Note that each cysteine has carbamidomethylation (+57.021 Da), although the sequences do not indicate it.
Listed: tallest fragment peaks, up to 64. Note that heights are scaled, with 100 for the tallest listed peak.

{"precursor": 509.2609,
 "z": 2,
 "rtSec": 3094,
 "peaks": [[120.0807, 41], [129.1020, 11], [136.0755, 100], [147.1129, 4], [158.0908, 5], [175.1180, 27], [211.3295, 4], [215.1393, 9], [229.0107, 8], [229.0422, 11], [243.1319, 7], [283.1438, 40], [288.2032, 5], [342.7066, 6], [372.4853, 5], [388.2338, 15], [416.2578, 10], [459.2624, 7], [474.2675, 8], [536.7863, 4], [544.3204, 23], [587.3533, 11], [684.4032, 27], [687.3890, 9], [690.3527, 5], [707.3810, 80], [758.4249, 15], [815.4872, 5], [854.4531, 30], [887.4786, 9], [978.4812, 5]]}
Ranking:
- YFYQQLR, firm
Molecular formula: C49H68N12O12 | Calculated mass: 1016.5080 Da | Intensity explained: 67% | Cleavages seen: 6 of 6 | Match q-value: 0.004 | Peptide ends: one end was not made by the enzyme | Residues whose order the peaks leave open: none
What each peak is:
  120.08 F immonium
  136.08 Y immonium
  158.09 y1-NH3
  175.12 y1
  283.14 a2
  288.20 y2
  416.26 y3
  544.32 y4
  690.35 y5-NH3
  707.38 y5
  854.45 y6

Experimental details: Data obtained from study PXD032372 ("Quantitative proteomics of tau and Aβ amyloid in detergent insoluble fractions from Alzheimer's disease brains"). The analysed material came from Homo sapiens. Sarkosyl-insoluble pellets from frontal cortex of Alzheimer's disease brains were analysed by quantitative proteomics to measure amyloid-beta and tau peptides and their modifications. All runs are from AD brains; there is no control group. Experimental condition: material: frontal cortex; clinical group: Alzheimer's disease. Protease used: trypsin. Run on Orbitrap Eclipse, fragmented with HCD.